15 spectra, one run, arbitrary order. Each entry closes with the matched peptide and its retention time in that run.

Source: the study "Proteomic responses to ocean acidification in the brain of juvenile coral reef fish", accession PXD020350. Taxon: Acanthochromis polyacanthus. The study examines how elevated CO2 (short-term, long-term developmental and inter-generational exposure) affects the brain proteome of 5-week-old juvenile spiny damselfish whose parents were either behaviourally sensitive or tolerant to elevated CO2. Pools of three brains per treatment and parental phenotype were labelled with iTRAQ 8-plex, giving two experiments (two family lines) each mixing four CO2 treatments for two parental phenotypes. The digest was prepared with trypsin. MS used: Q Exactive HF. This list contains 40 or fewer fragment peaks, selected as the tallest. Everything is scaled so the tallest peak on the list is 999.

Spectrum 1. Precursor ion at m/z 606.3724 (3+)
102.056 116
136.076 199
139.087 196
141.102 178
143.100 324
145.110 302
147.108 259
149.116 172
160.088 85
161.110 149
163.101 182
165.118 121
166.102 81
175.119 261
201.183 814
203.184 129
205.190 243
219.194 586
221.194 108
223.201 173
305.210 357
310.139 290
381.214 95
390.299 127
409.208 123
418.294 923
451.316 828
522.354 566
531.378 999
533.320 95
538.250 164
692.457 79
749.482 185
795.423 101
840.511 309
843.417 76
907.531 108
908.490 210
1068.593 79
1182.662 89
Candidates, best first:
- [+304.2054]-ILPPDVEGGLAK[+304.2054] 0.99
Marked peaks: 451.316 is y1, 522.354 is y2, 692.457 is y4, 749.482 is y5, 418.294 is b1, 531.378 is b2, 840.511 is b5, 1182.662 is b9, 390.299 is a1, 310.139 is int PPD, 409.208 is int PPDV, 538.250 is int PPDVE, 102.056 is Imm-E, 305.210 is intact tag
tR = 28.4 min

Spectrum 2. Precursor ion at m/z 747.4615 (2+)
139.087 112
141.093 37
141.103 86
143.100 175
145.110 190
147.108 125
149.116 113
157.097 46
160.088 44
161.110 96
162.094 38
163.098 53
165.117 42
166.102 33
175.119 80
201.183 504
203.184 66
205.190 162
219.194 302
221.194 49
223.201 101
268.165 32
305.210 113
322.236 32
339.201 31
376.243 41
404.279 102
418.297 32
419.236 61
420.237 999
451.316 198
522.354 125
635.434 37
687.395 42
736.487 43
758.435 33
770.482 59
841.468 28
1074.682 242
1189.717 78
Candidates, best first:
- [+304.2054]-DPGLATIAK[+304.2054] 0.99
Marked peaks: 451.316 is y1, 522.354 is y2, 635.434 is y3, 736.487 is y4, 1074.682 is y8, 420.237 is b1, 687.395 is b4, 758.435 is b5, 841.468 is b6-H2O, 268.165 is int PGL, 339.201 is int PGLA, 305.210 is intact tag
tR = 20.7 min

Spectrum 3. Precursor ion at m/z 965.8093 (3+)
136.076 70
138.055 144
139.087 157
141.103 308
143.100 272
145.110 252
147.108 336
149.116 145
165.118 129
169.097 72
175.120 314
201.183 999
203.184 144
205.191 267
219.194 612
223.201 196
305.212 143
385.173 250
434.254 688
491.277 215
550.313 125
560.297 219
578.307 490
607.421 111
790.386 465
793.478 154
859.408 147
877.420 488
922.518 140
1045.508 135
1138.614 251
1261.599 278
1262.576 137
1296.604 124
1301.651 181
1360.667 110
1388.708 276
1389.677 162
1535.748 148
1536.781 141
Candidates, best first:
- [+304.2054]-EGSPDSPATDVFSYSEEGEK[+304.2054]R 0.99
Marked peaks: 175.120 is y1, 607.421 is y2, 793.478 is y4, 922.518 is y5, 1138.614 is y7, 1301.651 is y8, 1388.708 is y9, 1535.748 is y10, 434.254 is b1, 491.277 is b2, 578.307 is b3, 790.386 is b5, 877.420 is b6, 1045.508 is b8, 1261.599 is b10, 1360.667 is b11, 560.297 is b3-H2O, 859.408 is b6-H2O, 550.313 is a3, 141.103 is int PA-CO, 169.097 is int PA, 385.173 is int PATD, 136.076 is Imm-Y, 305.212 is intact tag
tR = 22.8 min

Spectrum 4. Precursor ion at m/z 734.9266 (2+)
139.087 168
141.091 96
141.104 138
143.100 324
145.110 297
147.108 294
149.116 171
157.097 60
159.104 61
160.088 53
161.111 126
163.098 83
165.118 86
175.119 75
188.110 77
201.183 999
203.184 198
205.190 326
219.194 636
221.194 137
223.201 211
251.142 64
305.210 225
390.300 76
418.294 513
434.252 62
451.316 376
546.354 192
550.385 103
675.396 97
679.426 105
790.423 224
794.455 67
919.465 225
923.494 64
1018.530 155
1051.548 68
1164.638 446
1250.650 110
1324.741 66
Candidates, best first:
- [+304.2054]-LQEDEVK[+304.2054] 0.99
Marked peaks: 451.316 is y1, 550.385 is y2, 679.426 is y3, 794.455 is y4, 923.494 is y5, 1051.548 is y6, 418.294 is b1, 546.354 is b2, 675.396 is b3, 790.423 is b4, 919.465 is b5, 1018.530 is b6, 390.300 is a1, 305.210 is intact tag
tR = 16.1 min

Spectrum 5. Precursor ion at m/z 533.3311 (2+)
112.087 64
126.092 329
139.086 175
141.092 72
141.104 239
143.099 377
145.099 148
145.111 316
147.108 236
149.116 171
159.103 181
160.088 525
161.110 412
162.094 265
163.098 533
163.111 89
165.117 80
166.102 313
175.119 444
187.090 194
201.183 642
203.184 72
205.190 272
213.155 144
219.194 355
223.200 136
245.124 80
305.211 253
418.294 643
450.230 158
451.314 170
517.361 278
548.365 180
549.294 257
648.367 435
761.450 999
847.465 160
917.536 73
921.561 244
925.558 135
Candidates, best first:
- [+304.2054]-LVVTSSR 0.95
Marked peaks: 175.119 is y1, 450.230 is y4, 549.294 is y5, 648.367 is y6, 418.294 is b1, 517.361 is b2, 245.124 is y2-NH3, 112.087 is Imm-R-NH3, 305.211 is intact tag
tR = 14.9 min

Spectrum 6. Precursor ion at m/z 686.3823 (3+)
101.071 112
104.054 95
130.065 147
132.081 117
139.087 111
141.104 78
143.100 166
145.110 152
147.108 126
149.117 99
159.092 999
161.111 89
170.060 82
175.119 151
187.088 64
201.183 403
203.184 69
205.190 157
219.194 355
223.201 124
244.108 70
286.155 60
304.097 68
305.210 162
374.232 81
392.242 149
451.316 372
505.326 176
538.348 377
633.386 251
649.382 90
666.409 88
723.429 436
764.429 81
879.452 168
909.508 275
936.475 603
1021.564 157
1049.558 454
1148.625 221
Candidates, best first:
- [+304.2054]-SIQMDGLVWGQSK[+304.2054] 0.99
Marked peaks: 451.316 is y1, 538.348 is y2, 666.409 is y3, 723.429 is y4, 909.508 is y5, 392.242 is b1, 505.326 is b2, 633.386 is b3, 764.429 is b4, 879.452 is b5, 936.475 is b6, 1049.558 is b7, 1148.625 is b8, 649.382 is y3-NH3, 1021.564 is a7, 244.108 is int WG, 286.155 is int VW, 304.097 is int MDG, 101.071 is Imm-Q, 104.054 is Imm-M, 159.092 is Imm-W, 305.210 is intact tag
tR = 29.8 min

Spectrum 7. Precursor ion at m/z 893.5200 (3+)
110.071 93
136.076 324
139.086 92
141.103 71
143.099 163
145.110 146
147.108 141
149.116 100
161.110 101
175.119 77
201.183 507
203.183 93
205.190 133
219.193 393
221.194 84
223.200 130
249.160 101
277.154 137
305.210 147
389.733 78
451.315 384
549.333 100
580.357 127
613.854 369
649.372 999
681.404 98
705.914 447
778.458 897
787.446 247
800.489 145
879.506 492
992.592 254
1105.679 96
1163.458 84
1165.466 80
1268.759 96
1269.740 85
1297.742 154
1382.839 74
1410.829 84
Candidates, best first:
- [+304.2054]-REPLPSLEAIYLITPTEK[+304.2054] 0.99
Marked peaks: 451.315 is y1, 580.357 is y2, 681.404 is y3, 778.458 is y4, 389.733 is y4^2+, 879.506 is y5, 992.592 is y6, 1105.679 is y7, 800.489 is b4, 549.333 is b7^2+, 613.854 is b8^2+, 1297.742 is b9, 649.372 is b9^2+, 1410.829 is b10, 705.914 is b10^2+, 787.446 is b11^2+, 1269.740 is a9, 249.160 is int IY-CO, 277.154 is int IY, 136.076 is Imm-Y, 305.210 is intact tag
tR = 34.0 min

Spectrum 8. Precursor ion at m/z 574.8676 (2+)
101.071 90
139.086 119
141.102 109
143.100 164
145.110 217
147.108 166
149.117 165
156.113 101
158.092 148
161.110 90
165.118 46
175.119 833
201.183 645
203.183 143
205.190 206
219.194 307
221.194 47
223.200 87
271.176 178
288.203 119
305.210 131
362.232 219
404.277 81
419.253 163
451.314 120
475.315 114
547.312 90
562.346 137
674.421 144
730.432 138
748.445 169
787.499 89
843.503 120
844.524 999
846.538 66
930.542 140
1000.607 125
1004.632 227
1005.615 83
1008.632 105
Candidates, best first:
- [+304.2054]-GLSVSILR 0.99
Marked peaks: 175.119 is y1, 288.203 is y2, 674.421 is y6, 787.499 is y7, 362.232 is b1, 475.315 is b2, 562.346 is b3, 748.445 is b5, 158.092 is y1-NH3, 271.176 is y2-NH3, 730.432 is b5-H2O, 305.210 is intact tag
tR = 24.8 min

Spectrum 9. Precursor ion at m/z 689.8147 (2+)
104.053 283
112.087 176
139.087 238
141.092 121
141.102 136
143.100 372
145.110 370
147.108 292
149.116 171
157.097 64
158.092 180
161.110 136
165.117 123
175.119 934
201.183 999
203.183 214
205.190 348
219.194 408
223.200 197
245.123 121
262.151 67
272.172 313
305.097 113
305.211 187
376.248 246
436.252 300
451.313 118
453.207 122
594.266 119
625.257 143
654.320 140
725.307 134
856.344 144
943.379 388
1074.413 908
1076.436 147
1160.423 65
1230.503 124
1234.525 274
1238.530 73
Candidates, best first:
- [+304.2054]-MSMMNSMSR 0.99
Marked peaks: 175.119 is y1, 262.151 is y2, 594.266 is y5, 725.307 is y6, 856.344 is y7, 943.379 is y8, 436.252 is b1, 654.320 is b3, 158.092 is y1-NH3, 245.123 is y2-NH3, 104.053 is Imm-M, 112.087 is Imm-R-NH3, 305.211 is intact tag
tR = 21.6 min

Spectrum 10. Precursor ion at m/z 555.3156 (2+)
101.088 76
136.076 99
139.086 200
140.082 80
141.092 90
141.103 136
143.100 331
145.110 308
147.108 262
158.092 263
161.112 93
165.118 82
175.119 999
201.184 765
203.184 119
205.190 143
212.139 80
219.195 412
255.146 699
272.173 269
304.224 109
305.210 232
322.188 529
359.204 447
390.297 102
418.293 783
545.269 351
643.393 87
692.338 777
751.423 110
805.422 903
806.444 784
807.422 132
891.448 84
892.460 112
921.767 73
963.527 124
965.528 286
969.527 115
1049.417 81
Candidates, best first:
- [+304.2054]-IFGESPR 0.99
Marked peaks: 175.119 is y1, 272.173 is y2, 359.204 is y3, 545.269 is y5, 692.338 is y6, 418.293 is b1, 158.092 is y1-NH3, 255.146 is y2-NH3
tR = 19.4 min

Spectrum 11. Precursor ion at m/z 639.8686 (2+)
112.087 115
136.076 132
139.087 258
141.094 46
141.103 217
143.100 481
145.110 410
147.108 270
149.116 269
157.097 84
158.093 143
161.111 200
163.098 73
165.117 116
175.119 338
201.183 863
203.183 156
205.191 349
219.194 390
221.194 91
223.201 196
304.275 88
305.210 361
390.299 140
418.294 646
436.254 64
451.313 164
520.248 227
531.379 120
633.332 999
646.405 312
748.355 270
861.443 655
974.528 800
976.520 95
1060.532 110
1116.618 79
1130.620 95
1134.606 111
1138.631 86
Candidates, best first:
- [+304.2054]-ILDLGSGSGR 0.99
Marked peaks: 175.119 is y1, 520.248 is y6, 633.332 is y7, 748.355 is y8, 861.443 is y9, 418.294 is b1, 531.379 is b2, 646.405 is b3, 158.093 is y1-NH3, 390.299 is a1, 112.087 is Imm-R-NH3, 305.210 is intact tag
tR = 24.9 min

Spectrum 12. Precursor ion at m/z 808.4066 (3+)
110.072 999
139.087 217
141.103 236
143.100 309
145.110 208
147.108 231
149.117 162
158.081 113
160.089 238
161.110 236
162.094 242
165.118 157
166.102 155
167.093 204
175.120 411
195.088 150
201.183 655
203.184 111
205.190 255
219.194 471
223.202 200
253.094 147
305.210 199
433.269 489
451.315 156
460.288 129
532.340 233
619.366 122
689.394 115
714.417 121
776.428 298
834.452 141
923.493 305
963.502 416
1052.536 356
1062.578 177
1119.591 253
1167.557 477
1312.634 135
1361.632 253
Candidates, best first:
- [+304.2054]-QVSSQEVGHDEFSTQTLAR 0.99
Marked peaks: 175.120 is y1, 460.288 is y4, 689.394 is y6, 776.428 is y7, 923.493 is y8, 1052.536 is y9, 1167.557 is y10, 1361.632 is y12, 433.269 is b1, 532.340 is b2, 619.366 is b3, 834.452 is b5, 963.502 is b6, 1062.578 is b7, 1119.591 is b8, 167.093 is int GH-CO, 195.088 is int GH, 253.094 is int HD, 110.072 is Imm-H, 305.210 is intact tag
tR = 19.6 min

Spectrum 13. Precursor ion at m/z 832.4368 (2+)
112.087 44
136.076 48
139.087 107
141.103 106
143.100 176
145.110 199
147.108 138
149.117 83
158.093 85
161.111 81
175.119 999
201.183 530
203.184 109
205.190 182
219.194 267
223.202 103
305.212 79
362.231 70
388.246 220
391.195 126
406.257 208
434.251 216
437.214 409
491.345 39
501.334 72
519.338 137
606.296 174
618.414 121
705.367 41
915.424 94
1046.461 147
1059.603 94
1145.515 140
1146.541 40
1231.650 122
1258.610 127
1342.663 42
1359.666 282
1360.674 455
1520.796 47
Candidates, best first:
- [+304.2054]-TLVMTVYDFDR 0.99
Marked peaks: 175.119 is y1, 437.214 is y3, 915.424 is y7, 1046.461 is y8, 1145.515 is y9, 1258.610 is y10, 406.257 is b1, 519.338 is b2, 618.414 is b3, 158.093 is y1-NH3, 501.334 is b2-H2O, 491.345 is a2, 112.087 is Imm-R-NH3, 136.076 is Imm-Y, 305.212 is intact tag
tR = 34.1 min

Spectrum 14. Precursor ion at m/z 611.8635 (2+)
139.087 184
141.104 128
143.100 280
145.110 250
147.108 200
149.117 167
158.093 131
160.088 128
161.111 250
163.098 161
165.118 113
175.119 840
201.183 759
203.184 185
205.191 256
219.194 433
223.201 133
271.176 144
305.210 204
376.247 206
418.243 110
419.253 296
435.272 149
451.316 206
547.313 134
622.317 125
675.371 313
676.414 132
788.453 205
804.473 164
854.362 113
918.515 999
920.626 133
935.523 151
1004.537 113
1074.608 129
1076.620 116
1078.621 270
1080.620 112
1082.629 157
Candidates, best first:
- [+304.2054]-NQQIFLR 0.99
Marked peaks: 175.119 is y1, 435.272 is y3, 676.414 is y5, 804.473 is y6, 419.253 is b1, 547.313 is b2, 675.371 is b3, 788.453 is b4, 935.523 is b5, 158.093 is y1-NH3, 271.176 is y2-NH3, 418.243 is y3-NH3, 305.210 is intact tag
tR = 18.5 min

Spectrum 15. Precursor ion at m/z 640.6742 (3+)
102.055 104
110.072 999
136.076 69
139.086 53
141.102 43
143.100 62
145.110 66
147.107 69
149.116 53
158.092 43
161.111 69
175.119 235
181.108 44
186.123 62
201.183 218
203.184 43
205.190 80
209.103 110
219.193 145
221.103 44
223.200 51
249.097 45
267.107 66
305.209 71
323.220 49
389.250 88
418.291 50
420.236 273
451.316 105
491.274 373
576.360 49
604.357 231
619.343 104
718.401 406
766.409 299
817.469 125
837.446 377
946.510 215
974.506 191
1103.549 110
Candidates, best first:
- [+304.2054]-DAINVEHAFTELTR 0.99
Marked peaks: 175.119 is y1, 389.250 is y3, 619.343 is y5, 766.409 is y6, 837.446 is y7, 974.506 is y8, 1103.549 is y9, 420.236 is b1, 491.274 is b2, 604.357 is b3, 718.401 is b4, 817.469 is b5, 946.510 is b6, 158.092 is y1-NH3, 186.123 is y3-H2O^2+, 576.360 is a3, 181.108 is int HA-CO, 209.103 is int HA, 249.097 is int EH-H2O, 267.107 is int EH, 102.055 is Imm-E, 110.072 is Imm-H
tR = 29.1 min